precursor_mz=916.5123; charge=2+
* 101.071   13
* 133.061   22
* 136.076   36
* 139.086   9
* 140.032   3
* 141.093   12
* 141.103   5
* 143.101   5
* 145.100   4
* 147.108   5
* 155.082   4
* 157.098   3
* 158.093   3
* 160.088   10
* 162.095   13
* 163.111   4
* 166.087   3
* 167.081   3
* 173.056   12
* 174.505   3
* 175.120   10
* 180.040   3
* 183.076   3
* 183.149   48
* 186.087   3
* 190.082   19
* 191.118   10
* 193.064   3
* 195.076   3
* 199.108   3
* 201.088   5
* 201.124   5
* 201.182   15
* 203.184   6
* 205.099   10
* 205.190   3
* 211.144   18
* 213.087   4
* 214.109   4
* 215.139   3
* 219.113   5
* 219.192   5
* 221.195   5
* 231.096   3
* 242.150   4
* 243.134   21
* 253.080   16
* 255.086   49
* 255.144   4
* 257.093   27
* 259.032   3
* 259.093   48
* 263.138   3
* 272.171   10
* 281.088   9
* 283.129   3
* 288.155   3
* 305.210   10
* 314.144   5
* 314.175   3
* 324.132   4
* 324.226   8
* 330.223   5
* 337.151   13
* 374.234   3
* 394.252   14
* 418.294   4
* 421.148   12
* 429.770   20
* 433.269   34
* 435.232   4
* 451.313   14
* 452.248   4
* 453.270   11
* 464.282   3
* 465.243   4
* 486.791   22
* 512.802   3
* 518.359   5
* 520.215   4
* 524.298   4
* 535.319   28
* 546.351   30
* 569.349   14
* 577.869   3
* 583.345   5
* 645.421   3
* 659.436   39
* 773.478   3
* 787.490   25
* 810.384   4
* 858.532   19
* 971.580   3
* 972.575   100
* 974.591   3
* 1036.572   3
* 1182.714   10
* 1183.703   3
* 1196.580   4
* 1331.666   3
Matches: {"(+304.21)-QLLQANPILEAFGN": "90%", "(+304.21)-QIIQANPLLEAFGN": "10%"}
The sequence fits with Ile and with Leu.
Modifications: an iTRAQ 8-plex tag on the N-terminus
Elemental formula: C76[13C]7H134N21[15N]O24
Mass error: -2.5 ppm
Share of listed intensity explained: 35%
Cleavages seen: 10 of 13
Termini: one end was not made by the enzyme
Residues whose order the peaks leave open: P7-I8, L9-A11
Annotation under the best match: 101.071: imm Q, 133.061: y1+, 173.056: y2-NH3+, 190.082: y2+, 305.210: cleaved tag, 314.144: internal QAN, 324.226: internal PIL, 337.151: y3+, 433.269: b1+, 453.270: internal PILE, 518.359: a2+, 546.351: b2+, 659.436: b3+, 787.490: b4+, 858.532: b5+, 972.575: b6+, 1182.714: b8+

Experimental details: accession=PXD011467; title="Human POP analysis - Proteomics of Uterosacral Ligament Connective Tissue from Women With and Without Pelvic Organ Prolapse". Sample source (organism): Homo sapiens. Conditions of this sample: material: uterosacral ligament connective tissue. The protein sample was treated with trypsin for digestion. Which instrument? Q Exactive.